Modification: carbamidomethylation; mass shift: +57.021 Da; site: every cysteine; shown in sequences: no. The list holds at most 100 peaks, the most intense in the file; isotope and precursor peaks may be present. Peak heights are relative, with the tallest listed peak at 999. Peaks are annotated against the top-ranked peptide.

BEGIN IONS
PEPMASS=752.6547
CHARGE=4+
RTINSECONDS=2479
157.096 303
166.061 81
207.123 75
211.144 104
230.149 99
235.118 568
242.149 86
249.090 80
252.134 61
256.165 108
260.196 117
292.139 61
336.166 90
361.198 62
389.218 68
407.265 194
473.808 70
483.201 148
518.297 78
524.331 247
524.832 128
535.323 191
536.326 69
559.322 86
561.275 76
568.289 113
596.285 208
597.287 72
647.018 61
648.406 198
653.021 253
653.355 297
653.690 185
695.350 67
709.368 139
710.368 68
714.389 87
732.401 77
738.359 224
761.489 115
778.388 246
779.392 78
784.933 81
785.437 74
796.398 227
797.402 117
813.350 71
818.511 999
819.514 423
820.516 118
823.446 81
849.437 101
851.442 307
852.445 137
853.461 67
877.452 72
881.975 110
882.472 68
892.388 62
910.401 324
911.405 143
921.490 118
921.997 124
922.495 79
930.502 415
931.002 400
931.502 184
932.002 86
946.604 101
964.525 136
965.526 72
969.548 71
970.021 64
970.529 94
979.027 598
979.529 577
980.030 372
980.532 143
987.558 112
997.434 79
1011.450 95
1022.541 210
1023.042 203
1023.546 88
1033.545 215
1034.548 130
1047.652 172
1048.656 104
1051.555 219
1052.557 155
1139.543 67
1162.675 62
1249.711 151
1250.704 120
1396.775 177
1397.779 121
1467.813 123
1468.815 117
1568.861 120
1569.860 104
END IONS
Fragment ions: y7 (818.511), y18^2+ (979.027), y18^2+ isotope (979.529), PH internal (235.118), y7 isotope (819.514), y17^2+ (930.502), y17^2+ isotope (931.002), y18^2+ 2nd isotope (980.030), b8 (851.442), b2 (157.096), y18^3+ isotope (653.355), y18^3+ (653.021), y9^2+ (524.331), b7 (738.359), b10 (1051.555), b10-18 (1033.545), y19^2+ (1022.541), PHTM(ox)I internal (596.285), y19^2+ isotope (1023.042), y5 (648.406), y3 (407.265), y4 (535.323), y18^3+ 2nd isotope (653.690), y17^2+ 2nd isotope (931.502), y12 (1396.775), y9 (1047.652), b10 isotope (1052.557), y11 (1249.711), PHTM(ox) internal (483.201), y18^2+ 3rd isotope (980.532), PHTM(ox)IL internal (709.368), b8 isotope (852.445), b9 (964.525), b10-18 isotope (1034.548), y9^2+ isotope (524.832), y17-18^2+ isotope (921.997), y13 (1467.813), y12 isotope (1397.779), y11 isotope (1250.704), y14 (1568.861), y7 2nd isotope (820.516), y17-18^2+ (921.490), y13 isotope (1468.815), y2 (260.196), y6 (761.489), b10-64 (987.558), y16^2+ (881.975), b3 (256.165), y9 isotope (1048.656), y14 isotope (1569.860), y8 (946.604), TK internal (230.149), y18-18^2+ isotope (970.529), PHT internal (336.166), y19^2+ 2nd isotope (1023.546), IQ internal (242.149), y17^2+ 3rd isotope (932.002), y14^2+ (784.933), a8 (823.446), TM(ox) internal (249.090), y17-18^2+ 2nd isotope (922.495), y4-17 (518.297), PPGHTA internal (561.275), PH-28 internal (207.123), y14^2+ isotope (785.437), PHTM(ox)I internal isotope (597.287), b9 isotope (965.526), y8^2+ (473.808), y4 isotope (536.326), IQF internal (389.218), y16^2+ isotope (882.472), PHTM(ox)IL internal isotope (710.368), y15^2+ (853.461), y18-18^2+ (970.021), y10 (1162.675), PPG internal (252.134), PGH internal (292.139)
Assignment: GVVPHTM(ox)ILSPPGHTAFSDTKGLIQFIK
Chance of being right: 99%
Elemental formula: C138H219N35O38S
Share of listed intensity explained: 84%
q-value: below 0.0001
Protein match: Ferredoxin-dependent glutamate synthase (Fjoh_2409, A5FH79)
Order taken from the database: G1-V2, P4-M7, I27-K28

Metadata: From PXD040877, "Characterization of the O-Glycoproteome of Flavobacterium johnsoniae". The sample material stems from Flavobacterium johnsoniae UW101. The digesting enzyme was trypsin. Mass spectrometer used: Orbitrap Fusion Lumos.